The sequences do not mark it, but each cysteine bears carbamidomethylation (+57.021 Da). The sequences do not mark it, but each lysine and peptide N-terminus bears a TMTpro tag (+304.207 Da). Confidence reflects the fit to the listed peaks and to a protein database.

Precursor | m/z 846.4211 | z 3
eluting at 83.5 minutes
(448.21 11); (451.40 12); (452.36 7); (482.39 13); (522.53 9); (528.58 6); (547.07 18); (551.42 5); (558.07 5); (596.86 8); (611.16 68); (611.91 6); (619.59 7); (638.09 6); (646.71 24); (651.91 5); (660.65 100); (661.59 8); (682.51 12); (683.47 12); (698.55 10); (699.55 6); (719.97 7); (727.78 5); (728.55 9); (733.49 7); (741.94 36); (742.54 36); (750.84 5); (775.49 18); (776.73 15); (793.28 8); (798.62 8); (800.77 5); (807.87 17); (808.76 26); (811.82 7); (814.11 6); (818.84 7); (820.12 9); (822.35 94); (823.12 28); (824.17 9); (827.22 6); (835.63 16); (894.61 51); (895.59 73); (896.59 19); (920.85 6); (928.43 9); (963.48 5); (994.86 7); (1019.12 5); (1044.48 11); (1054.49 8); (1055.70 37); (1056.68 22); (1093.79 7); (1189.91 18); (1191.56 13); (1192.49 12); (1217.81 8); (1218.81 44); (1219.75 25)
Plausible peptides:
* FVFHQEQ(deam)VYCPDCAK | low, 60%
* FVFHQ(deam)EQVYCPDCAK | very low, 20%
Peaks accounted for, taking the likeliest candidate: 660.65: b8++; 822.35: b10++; 611.16: b7++; 894.61: y5; 742.54: b9++; 547.07: b6++; 835.63: b4; 482.39: b5++; 682.51: y3; 451.40: y1; 698.55: b3; 928.43: b12++; 522.53: y2; 1217.81: y7; 1054.49: y6; 733.49: b9-H2O++; 699.55: b3 isotope; 920.85: y12++; 551.42: b2; 963.48: b5

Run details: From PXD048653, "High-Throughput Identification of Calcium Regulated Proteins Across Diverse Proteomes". The sample analysed here came from Homo sapiens. HEK293T lysate mixed with EGTA, CaCl2, MgCl2 or both, heated 42-62 °C, soluble fraction collected; reduced, alkylated, SP3 cleanup, LysC/trypsin digestion, TMTpro labelling, fractionation; Orbitrap Eclipse LC-MS/MS. Recorded for this sample: strain: HEK293T; material: cell lysate, soluble fraction after heating; treatment: thermal gradient 42-62 °C (PISA). Enzyme: trypsin. Peptides were fragmented with CID and the spectra were recorded on Orbitrap Eclipse. The fragment scans are low resolution (about ±0.5 m/z).